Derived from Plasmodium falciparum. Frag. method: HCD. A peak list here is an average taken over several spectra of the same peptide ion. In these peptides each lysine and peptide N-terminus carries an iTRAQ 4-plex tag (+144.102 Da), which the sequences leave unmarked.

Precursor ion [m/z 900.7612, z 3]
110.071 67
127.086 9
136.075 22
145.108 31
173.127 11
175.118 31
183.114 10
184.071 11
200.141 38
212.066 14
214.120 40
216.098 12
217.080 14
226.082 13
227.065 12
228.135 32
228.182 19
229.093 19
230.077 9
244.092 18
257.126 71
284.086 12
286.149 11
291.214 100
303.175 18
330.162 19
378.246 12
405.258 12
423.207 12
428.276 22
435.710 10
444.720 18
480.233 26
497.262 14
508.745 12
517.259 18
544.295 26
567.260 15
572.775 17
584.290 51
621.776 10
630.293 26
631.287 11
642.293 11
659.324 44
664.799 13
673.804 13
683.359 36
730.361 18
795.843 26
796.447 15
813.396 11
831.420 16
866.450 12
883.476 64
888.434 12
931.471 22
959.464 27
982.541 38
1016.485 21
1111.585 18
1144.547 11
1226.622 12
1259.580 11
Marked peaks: y1 +R (175.12), y2 +Q (303.18), y4 +GH (497.26), y5 +S (584.29), y6 +V (683.36), y7 +L (796.45), y8 +S (883.48), y9 +V (982.54), y10 +E (1111.59), b3 +RQD (544.30), b4 +D (659.32), b4++ (330.16), b5 +A (730.36), b6 +T (831.42), b7 +G (888.43), b7++ (444.72), b8 +A (959.46), b8++ (480.23), b9 +G (1016.49), b9++ (508.75), b10 +Q (1144.55), b10++ (572.78), b11 +D (1259.58), b11++ (630.29), b12++ +S (673.80), y2-NH3 (286.15), y3-NH3 (423.21), y5-NH3 (567.26), y8-NH3 (866.45), b4-NH3 (642.29), b6-H2O (813.40), b7-H2O++ (435.71), b11-NH3++ (621.78), b12-H2O++ (664.80), a8 (931.47), internal QD-CO (216.10), internal SE (217.08), internal QD (244.09), internal AGQ (257.13), imm H (110.07), cleaved tag (145.11)
Suggested sequence: RQDDATGAGQDSENEVSLVSGHQR
Confidence: 0.99
Modified residues: only the fixed ones | Monoisotopic mass: 2699.2617 Da | Order not shown by the fragments: R1-D3, E13-N14, G21-H22